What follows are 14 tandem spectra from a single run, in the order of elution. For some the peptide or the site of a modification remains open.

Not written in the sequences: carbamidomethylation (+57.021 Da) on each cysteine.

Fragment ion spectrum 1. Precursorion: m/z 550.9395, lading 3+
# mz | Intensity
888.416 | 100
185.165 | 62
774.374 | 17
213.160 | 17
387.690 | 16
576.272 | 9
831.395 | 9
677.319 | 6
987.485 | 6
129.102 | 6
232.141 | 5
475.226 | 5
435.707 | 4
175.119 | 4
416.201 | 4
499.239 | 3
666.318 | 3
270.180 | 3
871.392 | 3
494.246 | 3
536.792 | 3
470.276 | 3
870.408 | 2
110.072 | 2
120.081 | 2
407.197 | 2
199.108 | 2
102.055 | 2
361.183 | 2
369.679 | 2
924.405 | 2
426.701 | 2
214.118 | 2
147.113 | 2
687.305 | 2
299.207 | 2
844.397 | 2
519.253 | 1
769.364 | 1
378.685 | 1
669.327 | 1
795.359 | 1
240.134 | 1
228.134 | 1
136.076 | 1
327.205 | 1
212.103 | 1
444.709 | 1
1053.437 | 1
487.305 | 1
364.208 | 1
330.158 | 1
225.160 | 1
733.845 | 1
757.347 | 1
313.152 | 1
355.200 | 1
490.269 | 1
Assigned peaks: 175.119 [y1] | 666.318 [y5] | 470.276 [b4] | 120.081 [imm F] | 102.055 [imm E] | 924.405 [y7] | 519.253 [y4] | 795.359 [y6] | 1053.437 [y8] | 364.208 [b6^2+] | 355.200 [b6-H2O^2+]
Proposed peptide: RIAEKEEEFENTR
Confidence: probable, 90%
Molecular formula: C69H111N21O26

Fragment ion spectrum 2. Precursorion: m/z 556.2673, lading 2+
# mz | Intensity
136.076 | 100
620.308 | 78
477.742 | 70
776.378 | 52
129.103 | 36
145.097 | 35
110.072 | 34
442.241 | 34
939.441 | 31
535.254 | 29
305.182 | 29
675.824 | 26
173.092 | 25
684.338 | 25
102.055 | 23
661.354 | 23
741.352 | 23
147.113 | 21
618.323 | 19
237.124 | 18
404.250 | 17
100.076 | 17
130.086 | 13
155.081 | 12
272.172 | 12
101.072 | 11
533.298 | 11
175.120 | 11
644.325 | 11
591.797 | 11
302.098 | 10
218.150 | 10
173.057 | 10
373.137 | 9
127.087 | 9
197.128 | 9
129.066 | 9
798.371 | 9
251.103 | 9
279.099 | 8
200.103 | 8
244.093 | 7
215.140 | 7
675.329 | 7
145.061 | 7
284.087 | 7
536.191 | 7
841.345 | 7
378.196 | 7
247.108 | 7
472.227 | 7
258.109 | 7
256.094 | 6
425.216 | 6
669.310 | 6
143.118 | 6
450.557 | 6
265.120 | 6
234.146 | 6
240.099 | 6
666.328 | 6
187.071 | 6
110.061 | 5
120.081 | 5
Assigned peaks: 136.076 [imm Y] | 776.378 [y7] | 129.103 [y1-H2O] | 145.097 [a2] | 939.441 [y8] | 305.182 [y3] | 173.092 [b2] | 102.055 [imm E] | 661.354 [y6] | 147.113 [y1] | 404.250 [y4] | 130.086 [y1-NH3] | 155.081 [b2-H2O] | 101.072 [imm Q] | 533.298 [y5] | 644.325 [y6-NH3] | 218.150 [y2] | 373.137 [internal DQE]
Proposed peptide: ATYDQEVSAK
Confidence: confident, 99%
Molecular formula: C47H74N12O19

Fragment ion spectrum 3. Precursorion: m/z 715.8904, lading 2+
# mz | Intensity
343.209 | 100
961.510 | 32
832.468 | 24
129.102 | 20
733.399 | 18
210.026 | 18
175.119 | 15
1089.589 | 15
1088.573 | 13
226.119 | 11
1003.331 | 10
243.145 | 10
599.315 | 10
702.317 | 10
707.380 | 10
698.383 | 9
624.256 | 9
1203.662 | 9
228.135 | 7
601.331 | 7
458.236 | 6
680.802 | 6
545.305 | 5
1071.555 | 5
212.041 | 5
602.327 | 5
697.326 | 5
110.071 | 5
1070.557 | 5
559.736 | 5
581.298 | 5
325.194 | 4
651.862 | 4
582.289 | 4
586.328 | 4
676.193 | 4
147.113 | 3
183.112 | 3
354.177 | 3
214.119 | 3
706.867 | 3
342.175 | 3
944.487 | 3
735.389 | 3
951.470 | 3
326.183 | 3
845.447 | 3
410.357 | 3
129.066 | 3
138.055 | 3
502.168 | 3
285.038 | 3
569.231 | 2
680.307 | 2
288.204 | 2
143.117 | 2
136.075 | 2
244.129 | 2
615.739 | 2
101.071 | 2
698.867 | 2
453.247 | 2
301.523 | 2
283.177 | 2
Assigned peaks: 343.209 [y3] | 961.510 [y8] | 832.468 [y7] | 733.399 [y6] | 175.119 [y1] | 1088.573 [b10] | 243.145 [internal NK] | 599.315 [b6] | 707.380 [parent-NH3^2+] | 698.383 [b7] | 228.135 [b3] | 458.236 [y4] | 545.305 [y9^2+] | 1071.555 [b10-NH3] | 602.327 [y10^2+] | 1070.557 [b10-H2O] | 651.862 [y11^2+] | 582.289 [b6-NH3] | 586.328 [y5] | 214.119 [internal VN] | 342.175 [b4] | 944.487 [y8-NH3] | 326.183 [y3-NH3] | 845.447 [b8] | 129.066 [b2] | 244.129 [internal KD] | 101.071 [a2] | 453.247 [b5-NH3]
Proposed peptide: GAVNKEVFKDPAR
Confidence: confident, 99%
Molecular formula: C63H103N19O19

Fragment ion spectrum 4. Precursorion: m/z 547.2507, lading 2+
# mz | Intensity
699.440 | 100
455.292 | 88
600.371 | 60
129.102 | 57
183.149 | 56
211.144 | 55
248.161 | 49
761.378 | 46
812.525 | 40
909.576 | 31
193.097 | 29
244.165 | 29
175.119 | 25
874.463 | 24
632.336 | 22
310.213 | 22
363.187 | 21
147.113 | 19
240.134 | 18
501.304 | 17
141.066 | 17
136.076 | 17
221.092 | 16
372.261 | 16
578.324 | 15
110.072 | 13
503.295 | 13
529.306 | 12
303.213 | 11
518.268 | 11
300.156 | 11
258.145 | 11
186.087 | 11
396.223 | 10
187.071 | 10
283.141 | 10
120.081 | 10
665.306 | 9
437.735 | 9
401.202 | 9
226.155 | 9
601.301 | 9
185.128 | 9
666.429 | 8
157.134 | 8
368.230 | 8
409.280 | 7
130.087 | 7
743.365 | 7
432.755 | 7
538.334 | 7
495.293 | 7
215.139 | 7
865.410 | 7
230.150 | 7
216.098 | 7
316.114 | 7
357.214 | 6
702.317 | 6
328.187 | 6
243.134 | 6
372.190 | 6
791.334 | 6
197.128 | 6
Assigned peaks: 175.119 [y1] | 518.268 [y5] | 187.071 [b2] | 665.306 [y6] | 601.301 [y6-CH4SO] | 316.114 [b3]
Proposed peptide: GEEIM[Oxidation]SGAQR
Confidence: probable, 90%
Molecular formula: C42H72N14O18S
Likely also present: GGAPLVVEKPK/2 at m/z 547.83, with 147.113 [y1] | 186.087 [b3] | 244.165 [y2] | 283.141 [b4] | 372.261 [y3] | 396.223 [b5] | 495.293 [b6] | 501.304 [y4] | 600.371 [y5] | 699.440 [y6] | 812.525 [y7] | 909.576 [y8]

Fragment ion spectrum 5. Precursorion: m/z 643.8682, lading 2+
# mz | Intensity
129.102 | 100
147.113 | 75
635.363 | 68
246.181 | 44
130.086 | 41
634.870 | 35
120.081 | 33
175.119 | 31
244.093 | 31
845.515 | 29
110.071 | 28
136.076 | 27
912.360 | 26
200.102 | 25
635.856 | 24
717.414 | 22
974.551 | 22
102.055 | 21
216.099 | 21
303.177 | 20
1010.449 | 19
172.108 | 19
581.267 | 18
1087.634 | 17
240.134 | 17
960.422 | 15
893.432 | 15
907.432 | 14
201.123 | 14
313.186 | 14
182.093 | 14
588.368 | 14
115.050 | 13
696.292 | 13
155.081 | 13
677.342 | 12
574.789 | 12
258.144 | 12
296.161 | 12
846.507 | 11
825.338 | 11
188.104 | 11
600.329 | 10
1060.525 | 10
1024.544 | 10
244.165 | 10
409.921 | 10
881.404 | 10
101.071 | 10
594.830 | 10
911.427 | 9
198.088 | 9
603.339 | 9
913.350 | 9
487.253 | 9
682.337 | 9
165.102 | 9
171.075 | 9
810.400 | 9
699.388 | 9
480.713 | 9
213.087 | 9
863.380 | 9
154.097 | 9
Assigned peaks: 129.102 [y1-H2O] | 147.113 [y1] | 246.181 [y2] | 130.086 [y1-NH3] | 634.870 [parent-H2O^2+] | 845.515 [y8] | 200.102 [b2] | 717.414 [y7] | 974.551 [y9] | 102.055 [imm E] | 172.108 [a2] | 1087.634 [y10] | 313.186 [b3] | 182.093 [b2-H2O] | 588.368 [y6] | 296.161 [b3-NH3] | 101.071 [a1] | 682.337 [b6-NH3] | 810.400 [b8-NH3]
Proposed peptide: QALEKEGATIVK
Confidence: confident, 99%
Molecular formula: C56H99N15O19

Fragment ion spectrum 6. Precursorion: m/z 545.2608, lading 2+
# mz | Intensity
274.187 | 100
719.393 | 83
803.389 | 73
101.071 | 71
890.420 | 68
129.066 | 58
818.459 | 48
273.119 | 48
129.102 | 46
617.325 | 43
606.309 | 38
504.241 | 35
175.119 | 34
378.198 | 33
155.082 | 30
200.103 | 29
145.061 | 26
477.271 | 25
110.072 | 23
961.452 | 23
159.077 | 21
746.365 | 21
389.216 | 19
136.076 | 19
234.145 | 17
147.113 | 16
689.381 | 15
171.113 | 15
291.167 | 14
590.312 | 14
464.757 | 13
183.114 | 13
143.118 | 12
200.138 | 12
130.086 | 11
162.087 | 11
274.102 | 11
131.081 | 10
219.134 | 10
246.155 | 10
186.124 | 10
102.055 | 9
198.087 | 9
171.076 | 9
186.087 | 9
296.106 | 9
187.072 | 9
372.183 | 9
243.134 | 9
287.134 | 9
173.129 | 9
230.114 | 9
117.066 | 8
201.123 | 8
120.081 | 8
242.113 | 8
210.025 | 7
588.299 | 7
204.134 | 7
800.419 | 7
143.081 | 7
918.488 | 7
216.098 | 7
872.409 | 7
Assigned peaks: 274.187 [y2] | 803.389 [y7] | 101.071 [a2] | 890.420 [y8] | 129.066 [b2] | 617.325 [y5] | 504.241 [y4] | 175.119 [y1] | 200.103 [b3] | 961.452 [y9] | 159.077 [internal AS] | 746.365 [y6] | 389.216 [y3] | 274.102 [internal SGE] | 131.081 [internal AS-CO] | 102.055 [imm E] | 198.087 [internal ASG-H2O] | 187.072 [internal GE] | 372.183 [y3-NH3] | 243.134 [internal EI] | 287.134 [b4] | 230.114 [internal AAS] | 143.081 [internal AA] | 216.098 [internal ASG] | 872.409 [y8-H2O]
Proposed peptide: GAASGEIDDVR
Confidence: confident, 99%
Molecular formula: C43H72N14O19
Likely also present: SGQVLEVSGSK/2 at m/z 545.79, with 145.061 [b2] | 147.113 [y1] | 234.145 [y2] | 273.119 [b3] | 291.167 [y3] | 378.198 [y4] | 606.309 [y6] | 719.393 [y7] | 800.419 [b8] | 818.459 [y8]

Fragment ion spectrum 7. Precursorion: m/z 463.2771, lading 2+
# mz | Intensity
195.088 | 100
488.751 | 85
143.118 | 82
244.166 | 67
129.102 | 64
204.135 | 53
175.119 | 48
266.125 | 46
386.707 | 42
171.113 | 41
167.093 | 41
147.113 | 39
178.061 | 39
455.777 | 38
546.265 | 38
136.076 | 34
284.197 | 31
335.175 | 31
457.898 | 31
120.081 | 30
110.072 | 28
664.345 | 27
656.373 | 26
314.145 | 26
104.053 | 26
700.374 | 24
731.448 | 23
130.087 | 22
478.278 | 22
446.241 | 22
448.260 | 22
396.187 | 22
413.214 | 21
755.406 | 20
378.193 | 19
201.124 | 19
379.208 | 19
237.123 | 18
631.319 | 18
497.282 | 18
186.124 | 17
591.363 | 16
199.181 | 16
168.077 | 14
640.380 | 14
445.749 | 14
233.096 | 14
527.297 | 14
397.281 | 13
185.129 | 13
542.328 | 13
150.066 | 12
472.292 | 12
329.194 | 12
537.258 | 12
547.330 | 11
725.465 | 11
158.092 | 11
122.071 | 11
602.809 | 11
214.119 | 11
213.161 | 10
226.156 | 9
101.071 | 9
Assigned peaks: 143.118 [a2] | 244.166 [y2] | 129.102 [y1-H2O] | 171.113 [b2] | 147.113 [y1] | 656.373 [y7] | 130.087 [y1-NH3] | 542.328 [y6] | 226.156 [y2-H2O]
Proposed peptide: AVVNAGAVPK
Confidence: confident, 99%
Molecular formula: C41H72N12O12
Likely also present: GHAIVLMGK/2 at m/z 463.27, with 195.088 [b2] | 204.135 [y2] | 266.125 [b3] | 335.175 [y3] | 379.208 [b4] | 448.260 [y4] | 478.278 [b5] | 547.330 [y5] | 591.363 [b6] | 731.448 [y7]

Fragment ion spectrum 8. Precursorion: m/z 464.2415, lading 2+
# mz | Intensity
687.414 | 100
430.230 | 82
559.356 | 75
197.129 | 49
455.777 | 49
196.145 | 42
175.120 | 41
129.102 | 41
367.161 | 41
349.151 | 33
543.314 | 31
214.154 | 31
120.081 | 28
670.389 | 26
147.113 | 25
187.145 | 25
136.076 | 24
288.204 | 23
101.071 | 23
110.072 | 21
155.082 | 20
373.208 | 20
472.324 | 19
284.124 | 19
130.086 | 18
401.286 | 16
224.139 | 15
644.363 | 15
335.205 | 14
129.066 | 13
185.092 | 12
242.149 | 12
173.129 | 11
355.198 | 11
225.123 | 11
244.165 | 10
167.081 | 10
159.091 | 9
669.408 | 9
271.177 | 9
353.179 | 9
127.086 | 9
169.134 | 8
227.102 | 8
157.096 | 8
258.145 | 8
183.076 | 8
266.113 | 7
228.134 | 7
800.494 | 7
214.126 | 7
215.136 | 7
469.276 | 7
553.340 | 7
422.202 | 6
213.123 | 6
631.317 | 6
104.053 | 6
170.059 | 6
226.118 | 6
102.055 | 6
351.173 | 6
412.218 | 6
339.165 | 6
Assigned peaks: 430.230 [y4] | 129.102 [y1-H2O] | 367.161 [b4-H2O] | 543.314 [y5] | 147.113 [y1] | 101.071 [imm Q] | 155.082 [a2] | 373.208 [y3] | 284.124 [b3] | 130.086 [y1-NH3] | 644.363 [y6] | 355.198 [y3-H2O] | 258.145 [y2-H2O] | 183.076 [b2] | 266.113 [b3-H2O] | 102.055 [imm E] | 412.218 [y4-H2O]
Proposed peptide: [Gln->pyro-Glu]-QATTLGPEK
Confidence: confident, 99%
Molecular formula: C40H66N10O15
Likely also present: QIQSAILR/2 at m/z 464.78, with 175.120 [y1] | 242.149 [b2] | 288.204 [y2] | 401.286 [y3] | 472.324 [y4] | 559.356 [y5] | 687.414 [y6] | 800.494 [y7]

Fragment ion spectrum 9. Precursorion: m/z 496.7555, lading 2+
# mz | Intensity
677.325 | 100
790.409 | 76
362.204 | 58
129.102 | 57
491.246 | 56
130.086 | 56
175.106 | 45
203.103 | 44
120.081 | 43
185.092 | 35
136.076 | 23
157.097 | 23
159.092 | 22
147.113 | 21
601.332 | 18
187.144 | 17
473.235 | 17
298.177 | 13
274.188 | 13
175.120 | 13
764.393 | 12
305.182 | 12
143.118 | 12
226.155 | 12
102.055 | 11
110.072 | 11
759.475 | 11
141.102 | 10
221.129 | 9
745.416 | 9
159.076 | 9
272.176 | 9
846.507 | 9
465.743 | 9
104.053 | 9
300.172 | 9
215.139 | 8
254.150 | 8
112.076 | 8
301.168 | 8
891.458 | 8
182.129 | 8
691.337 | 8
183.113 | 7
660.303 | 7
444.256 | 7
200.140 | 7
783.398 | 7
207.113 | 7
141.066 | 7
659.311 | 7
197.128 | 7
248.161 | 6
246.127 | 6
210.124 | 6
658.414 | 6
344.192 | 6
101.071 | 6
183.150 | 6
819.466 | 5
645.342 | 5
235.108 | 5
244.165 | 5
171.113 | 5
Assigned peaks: 677.325 [y6] | 790.409 [y7] | 362.204 [y4] | 129.102 [y1-H2O] | 491.246 [y5] | 130.086 [y1-NH3] | 175.106 [a2] | 203.103 [b2] | 185.092 [b2-H2O] | 159.092 [imm W] | 147.113 [y1] | 187.144 [internal TL-CO] | 473.235 [y5-H2O] | 298.177 [b3-H2O] | 305.182 [y3] | 102.055 [imm E] | 159.076 [internal GT] | 272.176 [internal LW-CO] | 300.172 [internal LW] | 215.139 [internal TL] | 891.458 [y8] | 660.303 [y6-NH3] | 141.066 [internal GT-H2O] | 659.311 [y6-H2O] | 197.128 [internal TL-H2O] | 248.161 [y2] | 246.127 [y5^2+] | 344.192 [y4-H2O]
Proposed peptide: TTLWEGGTK
Confidence: confident, 99%
Molecular formula: C44H69N11O15

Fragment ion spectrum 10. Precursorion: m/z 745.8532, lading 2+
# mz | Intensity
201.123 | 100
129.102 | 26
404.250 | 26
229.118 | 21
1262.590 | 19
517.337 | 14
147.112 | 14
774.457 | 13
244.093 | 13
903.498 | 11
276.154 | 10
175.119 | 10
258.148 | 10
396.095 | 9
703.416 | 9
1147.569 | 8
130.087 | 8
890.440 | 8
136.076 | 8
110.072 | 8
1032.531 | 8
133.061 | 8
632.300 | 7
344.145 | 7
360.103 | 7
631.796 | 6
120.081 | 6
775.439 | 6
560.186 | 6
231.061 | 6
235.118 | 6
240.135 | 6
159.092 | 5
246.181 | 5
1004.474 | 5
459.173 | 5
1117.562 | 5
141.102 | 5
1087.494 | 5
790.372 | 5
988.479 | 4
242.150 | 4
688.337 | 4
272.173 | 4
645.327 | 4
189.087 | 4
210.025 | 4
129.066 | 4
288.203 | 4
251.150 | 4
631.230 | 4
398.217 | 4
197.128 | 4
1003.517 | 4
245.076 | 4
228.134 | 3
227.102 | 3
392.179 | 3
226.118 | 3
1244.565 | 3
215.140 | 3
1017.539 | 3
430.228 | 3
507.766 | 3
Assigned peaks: 201.123 [a2] | 129.102 [y1-H2O] | 404.250 [y3] | 229.118 [b2] | 1262.590 [y10] | 517.337 [y4] | 147.112 [y1] | 774.457 [y6] | 903.498 [y7] | 276.154 [y2] | 258.148 [y2-H2O] | 703.416 [y5] | 1147.569 [y9] | 130.087 [y1-NH3] | 1032.531 [y8] | 632.300 [y10^2+ isotope] | 344.145 [b3] | 360.103 [internal DDE] | 631.796 [y10^2+] | 231.061 [internal DD] | 159.092 [imm W] | 459.173 [b4] | 688.337 [y11^2+] | 245.076 [internal DE] | 1244.565 [y10-H2O] | 507.766 [y8-H2O^2+]
Proposed peptide: DIDDEEAWIKEK
Confidence: confident, 99%
Molecular formula: C65H99N15O25

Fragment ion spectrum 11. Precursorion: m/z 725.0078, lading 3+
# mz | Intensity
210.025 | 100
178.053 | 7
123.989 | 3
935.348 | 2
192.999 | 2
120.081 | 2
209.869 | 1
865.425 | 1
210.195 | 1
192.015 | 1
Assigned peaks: 935.348 [b9] | 120.081 [imm F] | 865.425 [y9]
Proposed peptide: DGHPSDPNDIFLSTGASDSIK
Confidence: possible, 60%

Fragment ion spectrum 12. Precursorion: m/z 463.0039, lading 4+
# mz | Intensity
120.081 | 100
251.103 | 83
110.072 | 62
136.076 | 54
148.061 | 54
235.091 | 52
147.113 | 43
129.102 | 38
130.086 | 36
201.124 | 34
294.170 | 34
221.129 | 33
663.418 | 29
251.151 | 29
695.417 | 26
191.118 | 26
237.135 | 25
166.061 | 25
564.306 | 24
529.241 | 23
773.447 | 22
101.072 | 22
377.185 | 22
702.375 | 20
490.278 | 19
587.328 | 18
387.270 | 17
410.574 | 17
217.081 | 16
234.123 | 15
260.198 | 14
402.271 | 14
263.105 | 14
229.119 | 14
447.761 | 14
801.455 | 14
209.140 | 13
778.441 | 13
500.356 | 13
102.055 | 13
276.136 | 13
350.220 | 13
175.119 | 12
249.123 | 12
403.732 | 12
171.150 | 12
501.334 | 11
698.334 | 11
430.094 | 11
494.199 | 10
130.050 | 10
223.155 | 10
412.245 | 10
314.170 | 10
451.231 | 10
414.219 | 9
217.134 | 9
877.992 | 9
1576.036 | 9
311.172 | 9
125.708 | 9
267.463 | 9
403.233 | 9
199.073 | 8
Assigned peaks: 251.103 [a2] | 110.072 [imm H] | 136.076 [imm Y] | 147.113 [y1] | 129.102 [y1-H2O] | 130.086 [y1-NH3] | 695.417 [y7] | 529.241 [b4] | 101.072 [imm Q] | 260.198 [y2] | 402.271 [y4] | 447.761 [y9^2+] | 350.220 [internal IHV] | 403.732 [y8-NH3^2+] | 501.334 [y5] | 412.245 [y8^2+] | 314.170 [internal VVD] | 451.231 [internal HVVD]
Proposed peptide: DYIHVVDLAQGHVAALK
Confidence: confident, 99%
Molecular formula: C84H133N23O24

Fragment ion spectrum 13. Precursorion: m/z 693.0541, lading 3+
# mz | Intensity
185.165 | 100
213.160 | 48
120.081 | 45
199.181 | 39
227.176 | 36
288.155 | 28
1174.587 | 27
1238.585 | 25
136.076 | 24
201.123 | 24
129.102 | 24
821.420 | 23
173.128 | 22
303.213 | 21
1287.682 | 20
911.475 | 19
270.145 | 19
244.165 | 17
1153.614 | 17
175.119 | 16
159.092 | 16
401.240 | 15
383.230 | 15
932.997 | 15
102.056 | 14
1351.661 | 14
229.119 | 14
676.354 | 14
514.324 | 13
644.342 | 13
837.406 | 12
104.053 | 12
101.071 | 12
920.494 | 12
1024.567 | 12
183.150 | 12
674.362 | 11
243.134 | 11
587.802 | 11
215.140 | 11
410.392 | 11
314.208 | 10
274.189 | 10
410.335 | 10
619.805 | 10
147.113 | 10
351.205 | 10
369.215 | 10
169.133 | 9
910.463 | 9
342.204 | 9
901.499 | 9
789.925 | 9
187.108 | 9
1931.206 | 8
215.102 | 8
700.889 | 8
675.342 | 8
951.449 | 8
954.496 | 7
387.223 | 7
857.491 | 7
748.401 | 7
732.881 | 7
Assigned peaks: 185.165 [a2] | 213.160 [b2] | 120.081 [imm F] | 288.155 [internal ISS] | 1238.585 [y10] | 129.102 [y1-H2O] | 821.420 [y6] | 303.213 [y2] | 1287.682 [y11-CH4SO] | 270.145 [internal ISS-H2O] | 401.240 [internal ISSI] | 932.997 [y16^2+] | 1351.661 [y11] | 676.354 [y11^2+] | 644.342 [y11-CH4SO^2+] | 104.053 [imm M] | 101.071 [imm Q] | 920.494 [y7] | 674.362 [y5] | 587.802 [y10-CH4SO^2+] | 314.208 [internal SIL] | 619.805 [y10^2+] | 147.113 [y1] | 369.215 [b4-H2O] | 700.889 [y12-CH4SO^2+] | 387.223 [b4] | 732.881 [y12^2+]
Proposed peptide: VISSILLLGNM[Oxidation]VFQQDRK
Confidence: confident, 99%
Molecular formula: C92H157N25O27S

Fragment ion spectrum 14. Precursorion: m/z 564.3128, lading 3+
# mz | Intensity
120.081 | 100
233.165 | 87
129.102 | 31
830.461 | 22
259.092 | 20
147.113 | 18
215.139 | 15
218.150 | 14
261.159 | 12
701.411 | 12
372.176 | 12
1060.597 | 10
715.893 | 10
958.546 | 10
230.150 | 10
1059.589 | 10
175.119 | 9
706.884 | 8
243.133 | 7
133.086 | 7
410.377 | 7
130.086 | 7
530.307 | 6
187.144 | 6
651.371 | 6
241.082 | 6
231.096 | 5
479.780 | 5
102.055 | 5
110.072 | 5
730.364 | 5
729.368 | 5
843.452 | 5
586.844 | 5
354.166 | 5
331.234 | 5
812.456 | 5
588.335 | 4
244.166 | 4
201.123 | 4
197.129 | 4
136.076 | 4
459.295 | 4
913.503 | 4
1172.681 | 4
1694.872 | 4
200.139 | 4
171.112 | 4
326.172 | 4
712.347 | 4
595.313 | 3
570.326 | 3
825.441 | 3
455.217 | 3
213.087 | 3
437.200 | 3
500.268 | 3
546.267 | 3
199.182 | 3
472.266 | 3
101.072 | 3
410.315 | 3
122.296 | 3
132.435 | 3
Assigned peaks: 120.081 [imm F] | 233.165 [a2] | 129.102 [y1-H2O] | 830.461 [y7] | 259.092 [internal EE] | 147.113 [y1] | 215.139 [internal IT] | 218.150 [y2] | 261.159 [b2] | 701.411 [y6] | 372.176 [internal IEE] | 1060.597 [y9 isotope] | 715.893 [y12^2+] | 958.546 [y8] | 230.150 [y4^2+] | 1059.589 [y9] | 706.884 [y12-H2O^2+] | 243.133 [internal IE] | 130.086 [y1-NH3] | 530.307 [y9^2+] | 187.144 [internal IT-CO] | 651.371 [y11^2+] | 241.082 [internal EE-H2O] | 231.096 [internal EE-CO] | 479.780 [y8^2+] | 102.055 [imm E] | 843.452 [b7-H2O] | 586.844 [y10^2+] | 354.166 [internal IEE-H2O] | 331.234 [y3] | 812.456 [y7-H2O] | 588.335 [y5] | 201.123 [y2-NH3] | 197.129 [internal IT-H2O] | 459.295 [y4] | 1172.681 [y10] | 200.139 [y2-H2O] | 570.326 [y5-H2O] | 500.268 [internal KEIE] | 101.072 [imm Q]
Proposed peptide: FIEEITKEIEQLAK
Confidence: confident, 99%
Molecular formula: C77H127N17O25

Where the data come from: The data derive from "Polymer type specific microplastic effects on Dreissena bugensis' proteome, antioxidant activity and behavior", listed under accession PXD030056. The sample analysed here came from Dreissena rostriformis bugensis. Experimental condition: material: digestive gland. The digest was prepared with trypsin. Spectra were acquired on Q Exactive HF-X.